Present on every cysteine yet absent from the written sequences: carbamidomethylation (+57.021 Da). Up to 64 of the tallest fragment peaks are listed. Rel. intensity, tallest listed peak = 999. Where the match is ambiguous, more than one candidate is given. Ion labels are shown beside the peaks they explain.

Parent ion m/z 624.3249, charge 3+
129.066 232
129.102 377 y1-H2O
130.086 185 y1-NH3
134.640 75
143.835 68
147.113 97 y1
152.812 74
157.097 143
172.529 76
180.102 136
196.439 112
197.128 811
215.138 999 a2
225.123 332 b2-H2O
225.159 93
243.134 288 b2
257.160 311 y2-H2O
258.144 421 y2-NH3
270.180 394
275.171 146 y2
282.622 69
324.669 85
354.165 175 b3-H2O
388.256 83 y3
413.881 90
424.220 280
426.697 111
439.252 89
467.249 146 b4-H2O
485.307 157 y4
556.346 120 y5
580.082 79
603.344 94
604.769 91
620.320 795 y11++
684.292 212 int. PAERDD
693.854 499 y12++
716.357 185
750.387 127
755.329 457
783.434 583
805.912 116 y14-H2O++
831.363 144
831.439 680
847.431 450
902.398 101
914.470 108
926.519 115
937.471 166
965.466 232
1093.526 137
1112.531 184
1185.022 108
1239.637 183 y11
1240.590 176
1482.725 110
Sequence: EIEIFPAERDDAPIQK - confident, 99%
Modified residues: none | Formula: C83H131N21O28 | Calculated mass: 1869.9472 Da | Precursor mass error: +3.0 ppm | Bonds covered: 8 of 15 | Protein: Inositol-1-monophosphatase (LOC115570187, A0A671WEN1) | Protein positions: 301-316 | Taxon: Sparus aurata

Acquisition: Material from Sparus aurata was analysed. Experimental condition: material: skin mucus; treatment: hypoxia. Protease for the digest: trypsin. Recorded on Q Exactive.